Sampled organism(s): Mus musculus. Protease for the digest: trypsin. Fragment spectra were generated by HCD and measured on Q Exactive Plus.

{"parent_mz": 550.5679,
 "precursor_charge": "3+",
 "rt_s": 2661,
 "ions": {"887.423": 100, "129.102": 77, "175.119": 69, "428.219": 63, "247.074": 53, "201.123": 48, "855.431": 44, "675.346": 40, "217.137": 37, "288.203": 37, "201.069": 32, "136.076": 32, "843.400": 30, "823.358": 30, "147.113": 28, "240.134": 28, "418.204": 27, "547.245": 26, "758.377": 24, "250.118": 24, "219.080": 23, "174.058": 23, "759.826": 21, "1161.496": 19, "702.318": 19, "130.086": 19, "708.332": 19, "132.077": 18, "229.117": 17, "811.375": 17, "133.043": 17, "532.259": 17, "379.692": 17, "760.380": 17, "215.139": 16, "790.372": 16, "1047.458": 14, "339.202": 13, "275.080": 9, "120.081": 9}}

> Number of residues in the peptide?
13 amino acid residues.

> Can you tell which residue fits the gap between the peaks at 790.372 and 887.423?
Observed 97.051, residue mass 97.053, matched to proline (P).

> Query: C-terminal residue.
Arginine, symbol R.

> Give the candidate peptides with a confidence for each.
MDLENC(cam)PDKENER
Match probability: 0.99

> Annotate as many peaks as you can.
immonium C(cam) 133.043
y1 175.119
a2 219.080
b2 247.074
y3 418.204
y4 547.245
y5 675.346
y11(2+) 702.318
y12(2+) 759.826
y6 790.372
y7 887.423
y8 1047.458
y9 1161.496

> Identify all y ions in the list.
y1, y3, y4, y5, y6, y7, y8, y9, y11 and y12.

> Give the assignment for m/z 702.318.
Peak at m/z 702.318, assigned y11(2+): the last 11 residues (LENCPDKENER), charge 2+.

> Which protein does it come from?
LIM and calponin homology domains-containing protein 1 (Limch1, Q3UH68), residues 858 to 870.